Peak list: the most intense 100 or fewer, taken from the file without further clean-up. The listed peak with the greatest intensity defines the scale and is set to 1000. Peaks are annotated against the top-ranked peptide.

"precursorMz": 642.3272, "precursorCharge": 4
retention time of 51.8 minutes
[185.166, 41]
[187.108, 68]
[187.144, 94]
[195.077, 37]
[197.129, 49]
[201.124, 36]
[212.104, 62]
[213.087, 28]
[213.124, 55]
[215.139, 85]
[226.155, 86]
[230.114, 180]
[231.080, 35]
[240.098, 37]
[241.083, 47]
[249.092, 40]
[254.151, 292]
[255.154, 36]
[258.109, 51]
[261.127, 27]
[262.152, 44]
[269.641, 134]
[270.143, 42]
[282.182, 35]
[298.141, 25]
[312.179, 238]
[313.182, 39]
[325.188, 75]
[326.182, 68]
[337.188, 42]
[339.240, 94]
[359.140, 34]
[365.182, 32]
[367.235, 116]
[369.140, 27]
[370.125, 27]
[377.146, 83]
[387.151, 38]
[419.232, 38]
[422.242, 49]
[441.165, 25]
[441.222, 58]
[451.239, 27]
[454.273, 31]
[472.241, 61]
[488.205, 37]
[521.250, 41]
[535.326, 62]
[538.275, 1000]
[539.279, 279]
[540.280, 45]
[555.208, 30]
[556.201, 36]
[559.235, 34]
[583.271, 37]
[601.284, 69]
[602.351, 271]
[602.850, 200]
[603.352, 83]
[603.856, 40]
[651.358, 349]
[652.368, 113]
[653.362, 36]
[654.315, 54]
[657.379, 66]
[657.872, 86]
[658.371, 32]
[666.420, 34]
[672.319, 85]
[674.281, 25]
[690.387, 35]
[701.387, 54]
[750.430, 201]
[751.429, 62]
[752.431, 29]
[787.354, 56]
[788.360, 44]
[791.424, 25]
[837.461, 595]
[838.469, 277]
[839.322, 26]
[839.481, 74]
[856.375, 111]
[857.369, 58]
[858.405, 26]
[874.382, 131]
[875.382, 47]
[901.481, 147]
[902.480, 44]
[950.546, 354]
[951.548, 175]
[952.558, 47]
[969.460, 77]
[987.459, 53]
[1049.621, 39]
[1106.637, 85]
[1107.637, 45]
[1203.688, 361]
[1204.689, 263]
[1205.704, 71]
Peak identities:
312.179,y2 +HR
441.222,y3 +E
538.275,y4 +P
269.641,y4^2
651.358,y5 +L
326.182,y5^2
750.430,y6 +V
837.461,y7 +S
419.232,y7^2
950.546,y8 +I
1049.621,y9 +V
1106.637,y10 +G
1203.688,y11 +P
602.351,y11^2
215.139,b2 +LT
472.241,b4 +QE
601.284,b5 +E
672.319,b6 +A
787.354,b7 +D
874.382,b8 +S
987.459,b9 +L
521.250,y4-NH3
261.127,y4-NH3^2
657.379,y12-H2O^2
657.872,y12-NH3^2
197.129,b2-H2O
325.188,b3-H2O
583.271,b5-H2O
654.315,b6-H2O
856.375,b8-H2O
969.460,b9-H2O
187.144,a2
187.108,internal SV
201.124,internal SL
212.104,internal TQ-H2O
230.114,internal TQ
231.080,internal M[Oxidation]T-H2O
240.098,internal QE-H2O
249.092,internal M[Oxidation]T
254.151,internal PGV
258.109,internal QE
367.235,internal PGVI
369.140,internal QEE-H2O
387.151,internal QEE
255.154,internal PGV 13C
270.143,y4^2 13C
313.182,y2 13C
539.279,y4 13C
540.280,y4 13C2
602.850,y11^2 13C
603.352,y11^2 13C2
603.856,y11^2 13C3
658.371,y12-NH3^2 13C
751.429,y6 13C
752.431,y6 13C2
788.360,b7 13C
838.469,y7 13C
875.382,b8 13C
951.548,y8 13C
952.558,y8 13C2
1107.637,y10 13C
1204.689,y11 13C
Proposed sequence: LTQEEADSLM[Oxidation]TQPGVISVLPEHR, probability 0.99
Formula: C109H180N30O39S
Theoretical neutral mass: 2565.2745 Da
Error: +2.0 ppm
Share of listed intensity explained: 81%
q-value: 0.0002
Residues whose order the peaks leave open: L1-T2, Q3-E4, M10-Q12, H22-R23

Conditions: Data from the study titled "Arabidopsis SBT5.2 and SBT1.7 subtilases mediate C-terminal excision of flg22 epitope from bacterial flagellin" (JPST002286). Conditions of this sample: organism: Arabidopsis thaliana; strain: Columbia; material: submerged culture medium; genotype: wild type; medium: B5 liquid medium with 1% sucrose; extract: Lys-C/trypsin digest. The protease used was trypsin. Instrument used: Q Exactive. Fragmentation used: HCD.